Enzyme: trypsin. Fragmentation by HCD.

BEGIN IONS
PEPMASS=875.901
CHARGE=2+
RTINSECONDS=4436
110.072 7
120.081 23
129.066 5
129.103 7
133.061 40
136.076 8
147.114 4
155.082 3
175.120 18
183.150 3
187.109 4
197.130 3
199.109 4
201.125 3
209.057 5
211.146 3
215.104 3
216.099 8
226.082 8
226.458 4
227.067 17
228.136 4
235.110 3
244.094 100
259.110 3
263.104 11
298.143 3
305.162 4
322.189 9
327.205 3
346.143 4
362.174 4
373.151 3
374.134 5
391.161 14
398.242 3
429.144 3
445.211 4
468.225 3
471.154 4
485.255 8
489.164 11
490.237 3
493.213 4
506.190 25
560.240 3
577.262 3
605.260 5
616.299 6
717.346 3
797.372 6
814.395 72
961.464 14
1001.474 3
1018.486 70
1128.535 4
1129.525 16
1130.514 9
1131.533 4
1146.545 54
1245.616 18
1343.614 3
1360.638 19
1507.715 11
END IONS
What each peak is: immonium F (120.08) | immonium Y (136.08) | y1 (175.12) | internal DV-CO (187.11) | internal PT (199.11) | internal DV (215.10) | a2 (216.10) | b2-H2O (226.08) | b2-NH3 (227.07) | internal VQ (228.14) | internal FD-CO (235.11) | b2 (244.09) | internal FD (263.10) | y2-NH3 (305.16) | y2 (322.19) | internal FDV (362.17) | b3-H2O (373.15) | b3-NH3 (374.13) | b3 (391.16) | y3-NH3 (468.23) | y3 (485.26) | b4-NH3 (489.16) | internal PTMY (493.21) | b4 (506.19) | a5 (577.26) | b5 (605.26) | y4 (616.30) | y5 (717.35) | y6-NH3 (797.37) | y6 (814.40) | y7 (961.46) | y8 (1018.49) | y9-H2O (1128.54) | y9-NH3 (1129.53) | y9 (1146.55) | y10 (1245.62) | y11-NH3 (1343.61) | y11 (1360.64) | y12 (1507.72)
Proposed peptide: DQFDVQGFPTMYFR
Match confidence: confident
Mods: none
Molecular formula: C81H111N19O23S
Calculated mass: 1749.7821 Da
Intensity explained: 82%
Bonds covered: 12 of 13
Measured neutral mass: 1749.787 Da
Order not fixed by the main ion series: D1-Q2